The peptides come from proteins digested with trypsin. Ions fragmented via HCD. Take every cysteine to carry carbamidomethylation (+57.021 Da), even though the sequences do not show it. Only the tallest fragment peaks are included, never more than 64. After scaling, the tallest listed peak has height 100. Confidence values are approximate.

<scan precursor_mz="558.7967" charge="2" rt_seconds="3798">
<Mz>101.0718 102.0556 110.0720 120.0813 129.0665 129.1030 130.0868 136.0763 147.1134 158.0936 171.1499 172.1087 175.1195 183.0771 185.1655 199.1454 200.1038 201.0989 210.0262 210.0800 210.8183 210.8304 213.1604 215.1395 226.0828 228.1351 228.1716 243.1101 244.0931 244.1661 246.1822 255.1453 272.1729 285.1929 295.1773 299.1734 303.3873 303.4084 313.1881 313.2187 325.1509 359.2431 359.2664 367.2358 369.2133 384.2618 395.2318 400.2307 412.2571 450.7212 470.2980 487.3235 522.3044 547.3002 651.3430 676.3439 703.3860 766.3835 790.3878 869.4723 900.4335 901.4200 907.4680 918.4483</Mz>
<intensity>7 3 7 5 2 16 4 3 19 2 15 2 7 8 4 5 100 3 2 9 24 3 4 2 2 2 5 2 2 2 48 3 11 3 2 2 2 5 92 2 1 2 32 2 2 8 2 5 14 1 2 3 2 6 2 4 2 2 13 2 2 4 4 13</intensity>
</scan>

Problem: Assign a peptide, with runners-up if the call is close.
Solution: VVQNEFQPR (99%)

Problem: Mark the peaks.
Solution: y1 175.1195, y2 272.1729, y3 400.2307, y4 547.3002, y5 676.3439, y6 790.3878, y7 918.4483, b2 199.1454, y1-NH3 158.0936, y2-NH3 255.1453, y7-H2O 900.4335, y7-NH3 901.4200, y7-H2O++ 450.7212, a2 171.1499, imm. Q 101.0718, imm. E 102.0556, imm. F 120.0813

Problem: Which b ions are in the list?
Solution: b2.

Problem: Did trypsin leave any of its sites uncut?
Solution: Missed cleavages: none.

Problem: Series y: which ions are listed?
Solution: y1, y2, y3, y4, y5, y6 and y7.